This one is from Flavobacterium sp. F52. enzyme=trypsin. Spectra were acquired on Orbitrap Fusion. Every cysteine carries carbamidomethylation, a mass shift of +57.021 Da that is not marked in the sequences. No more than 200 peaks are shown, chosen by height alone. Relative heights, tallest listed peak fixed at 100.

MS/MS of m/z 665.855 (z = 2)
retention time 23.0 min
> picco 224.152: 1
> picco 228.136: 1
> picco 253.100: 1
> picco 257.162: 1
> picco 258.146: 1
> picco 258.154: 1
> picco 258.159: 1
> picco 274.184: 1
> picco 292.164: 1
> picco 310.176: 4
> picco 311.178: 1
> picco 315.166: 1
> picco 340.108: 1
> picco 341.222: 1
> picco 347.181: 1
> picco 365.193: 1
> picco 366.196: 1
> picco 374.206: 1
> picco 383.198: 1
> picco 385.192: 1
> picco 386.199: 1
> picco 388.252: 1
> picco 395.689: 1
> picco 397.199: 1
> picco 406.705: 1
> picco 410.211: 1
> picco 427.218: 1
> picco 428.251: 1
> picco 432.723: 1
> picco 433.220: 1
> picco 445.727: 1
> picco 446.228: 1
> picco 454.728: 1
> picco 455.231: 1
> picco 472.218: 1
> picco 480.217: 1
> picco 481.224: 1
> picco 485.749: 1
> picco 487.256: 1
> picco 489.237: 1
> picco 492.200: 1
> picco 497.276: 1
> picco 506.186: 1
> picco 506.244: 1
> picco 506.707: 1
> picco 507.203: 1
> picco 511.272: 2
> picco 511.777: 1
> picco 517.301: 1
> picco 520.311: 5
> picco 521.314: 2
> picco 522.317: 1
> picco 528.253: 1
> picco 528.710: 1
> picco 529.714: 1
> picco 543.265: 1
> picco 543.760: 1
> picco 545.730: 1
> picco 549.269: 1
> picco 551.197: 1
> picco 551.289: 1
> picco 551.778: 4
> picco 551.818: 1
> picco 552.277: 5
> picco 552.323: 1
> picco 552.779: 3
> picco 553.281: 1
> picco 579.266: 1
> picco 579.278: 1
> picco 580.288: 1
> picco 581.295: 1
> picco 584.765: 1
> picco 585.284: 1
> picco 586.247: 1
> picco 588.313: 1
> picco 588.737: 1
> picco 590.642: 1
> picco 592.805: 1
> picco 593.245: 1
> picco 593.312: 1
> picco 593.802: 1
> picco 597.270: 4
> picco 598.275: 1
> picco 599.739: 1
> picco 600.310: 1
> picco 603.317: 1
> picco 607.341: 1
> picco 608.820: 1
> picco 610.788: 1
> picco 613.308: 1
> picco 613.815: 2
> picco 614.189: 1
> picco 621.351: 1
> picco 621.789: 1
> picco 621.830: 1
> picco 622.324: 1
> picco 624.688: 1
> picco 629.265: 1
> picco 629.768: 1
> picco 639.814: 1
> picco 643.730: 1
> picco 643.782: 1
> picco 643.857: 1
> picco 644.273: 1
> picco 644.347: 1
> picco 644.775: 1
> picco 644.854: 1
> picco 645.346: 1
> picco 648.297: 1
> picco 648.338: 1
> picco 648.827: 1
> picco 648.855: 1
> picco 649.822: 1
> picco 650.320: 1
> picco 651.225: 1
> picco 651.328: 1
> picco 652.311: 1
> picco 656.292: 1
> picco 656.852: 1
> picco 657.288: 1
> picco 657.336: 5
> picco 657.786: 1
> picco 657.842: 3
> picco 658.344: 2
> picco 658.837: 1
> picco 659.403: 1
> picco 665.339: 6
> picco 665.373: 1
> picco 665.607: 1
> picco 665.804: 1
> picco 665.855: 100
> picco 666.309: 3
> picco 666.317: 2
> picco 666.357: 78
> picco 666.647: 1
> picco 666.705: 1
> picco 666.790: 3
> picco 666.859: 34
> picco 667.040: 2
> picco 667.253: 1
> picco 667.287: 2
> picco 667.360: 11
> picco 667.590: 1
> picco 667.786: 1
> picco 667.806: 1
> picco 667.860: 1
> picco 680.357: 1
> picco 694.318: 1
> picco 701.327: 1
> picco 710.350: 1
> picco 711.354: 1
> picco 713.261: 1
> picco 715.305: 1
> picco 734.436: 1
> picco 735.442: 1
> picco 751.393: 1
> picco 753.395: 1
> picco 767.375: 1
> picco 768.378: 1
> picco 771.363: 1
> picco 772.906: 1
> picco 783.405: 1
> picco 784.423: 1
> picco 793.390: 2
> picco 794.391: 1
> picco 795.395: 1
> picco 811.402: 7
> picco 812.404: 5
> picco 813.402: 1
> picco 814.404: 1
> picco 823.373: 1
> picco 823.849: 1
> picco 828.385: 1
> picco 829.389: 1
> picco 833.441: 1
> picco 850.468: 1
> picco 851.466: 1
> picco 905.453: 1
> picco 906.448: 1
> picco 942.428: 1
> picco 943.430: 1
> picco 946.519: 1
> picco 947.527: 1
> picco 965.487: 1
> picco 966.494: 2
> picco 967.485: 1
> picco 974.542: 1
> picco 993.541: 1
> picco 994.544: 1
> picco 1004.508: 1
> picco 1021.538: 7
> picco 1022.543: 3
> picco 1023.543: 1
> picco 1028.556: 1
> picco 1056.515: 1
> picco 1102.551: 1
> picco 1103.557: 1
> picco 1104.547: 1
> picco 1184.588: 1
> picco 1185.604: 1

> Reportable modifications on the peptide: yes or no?
Modifications to report: none.

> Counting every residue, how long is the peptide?
11 amino acid residues.

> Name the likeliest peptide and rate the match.
- NNRPDLTPLYK (confidence 99%)

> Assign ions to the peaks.
y(2)-H2O+ 292.164
y(2)+ 310.176
y(2)+ isotope 311.178
int(PLY) 374.206
b(3)+ 385.192
b(3)+ isotope 386.199
b(7)-H2O++ 397.199
int(PDLT) 427.218
b(8)-H2O++ 445.727
b(8)-H2O++ isotope 446.228
b(8)++ 454.728
b(8)++ isotope 455.231
b(9)++ 511.272
b(9)++ isotope 511.777
y(4)+ 520.311
y(4)+ isotope 521.314
y(4)+ 2nd isotope 522.317
y(9)++ 551.818
y(9)++ isotope 552.323
b(5)-H2O+ 579.266
b(10)++ 592.805
b(10)++ isotope 593.312
b(5)+ 597.270
b(5)+ isotope 598.275
y(5)+ 621.351
parent-H2O++ 656.852
parent-NH3++ 657.336
parent-NH3++ isotope 657.842
parent-NH3++ 2nd isotope 658.344
parent++ 665.855
parent++ isotope 666.357
b(6)+ 710.350
b(6)+ isotope 711.354
y(6)+ 734.436
y(6)+ isotope 735.442
a(7)+ 783.405
b(7)-H2O+ 793.390
b(7)-H2O+ isotope 794.391
b(7)-H2O+ 2nd isotope 795.395
b(7)+ 811.402
b(7)+ isotope 812.404
b(7)+ 2nd isotope 813.402
b(7)+ 3rd isotope 814.404
y(8)+ 946.519
a(9)+ 993.541
a(9)+ isotope 994.544
b(9)-NH3+ 1004.508
b(9)+ 1021.538
b(9)+ isotope 1022.543
b(9)+ 2nd isotope 1023.543
b(10)+ 1184.588

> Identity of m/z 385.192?
m/z 385.192 is due to b(3)+, that is, the first 3 residues (NNR), charge 1+.

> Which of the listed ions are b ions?
b3, b5, b6, b7, b8, b9 and b10.

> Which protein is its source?
UDP-N-acetyl-D-galactosamine dehydrogenase (SAMN02927916_3611, A0ABY0LZQ0, Flavobacterium anhuiense), residues 99 to 109; the same sequence is also encoded elsewhere (other genes: 2).